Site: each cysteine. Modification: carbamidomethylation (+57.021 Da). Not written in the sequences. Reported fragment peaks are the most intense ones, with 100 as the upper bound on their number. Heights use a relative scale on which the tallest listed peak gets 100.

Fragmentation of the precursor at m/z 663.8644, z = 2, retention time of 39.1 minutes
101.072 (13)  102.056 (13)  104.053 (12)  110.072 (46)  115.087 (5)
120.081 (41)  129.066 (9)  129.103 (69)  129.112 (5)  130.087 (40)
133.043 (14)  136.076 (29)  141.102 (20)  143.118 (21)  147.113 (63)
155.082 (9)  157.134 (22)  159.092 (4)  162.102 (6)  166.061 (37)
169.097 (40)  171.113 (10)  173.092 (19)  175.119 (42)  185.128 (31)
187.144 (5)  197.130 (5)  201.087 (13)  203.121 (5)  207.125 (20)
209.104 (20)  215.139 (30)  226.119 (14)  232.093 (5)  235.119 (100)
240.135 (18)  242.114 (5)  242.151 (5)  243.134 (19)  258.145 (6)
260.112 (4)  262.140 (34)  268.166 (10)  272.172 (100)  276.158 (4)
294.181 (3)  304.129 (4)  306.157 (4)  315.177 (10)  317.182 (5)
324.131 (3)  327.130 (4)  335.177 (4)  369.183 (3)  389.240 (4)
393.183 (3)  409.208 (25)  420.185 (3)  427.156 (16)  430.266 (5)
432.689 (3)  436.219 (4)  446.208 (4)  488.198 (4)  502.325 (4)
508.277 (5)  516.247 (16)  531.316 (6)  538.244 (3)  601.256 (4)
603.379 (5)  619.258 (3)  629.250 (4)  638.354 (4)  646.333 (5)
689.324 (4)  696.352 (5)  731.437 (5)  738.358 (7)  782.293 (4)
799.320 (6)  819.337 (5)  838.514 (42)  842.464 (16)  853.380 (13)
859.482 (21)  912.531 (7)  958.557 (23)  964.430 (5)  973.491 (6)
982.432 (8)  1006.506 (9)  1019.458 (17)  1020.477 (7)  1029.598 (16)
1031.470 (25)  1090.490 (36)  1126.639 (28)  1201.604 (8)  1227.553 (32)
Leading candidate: AEPAVQQTLLEK (confidence 99%)
Modified residues: none
Chemical formula: C58H99N15O20
Theoretical neutral mass: 1325.7191 Da
Matched intensity: 23%
Bond coverage: 10 of 11
Observed mass: 1325.714 Da
Residues the ladder does not order: A1-E2
Assigned peaks: 147.113 [y1], 276.158 [y2], 389.240 [y3], 502.325 [y4], 603.379 [y5], 731.437 [y6], 859.482 [y7], 958.557 [y8], 1029.598 [y9], 1126.639 [y10], 201.087 [b2], 369.183 [b4], 129.103 [y1-H2O], 130.087 [y1-NH3], 258.145 [y2-H2O], 842.464 [y7-NH3], 173.092 [a2], 101.072 [Q immonium], 102.056 [E immonium]

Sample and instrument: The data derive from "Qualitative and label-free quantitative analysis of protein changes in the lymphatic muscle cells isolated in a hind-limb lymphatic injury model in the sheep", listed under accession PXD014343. Sampled organism(s): Ovis aries. Conditions of this sample: material: primary lymphatic muscle cells (cultured); medium: DMEM high glucose with 10% fetal bovine serum; pooling: cells pooled from three sheep by leg of origin. Proteolysis was carried out with trypsin. The instrument used was Q Exactive.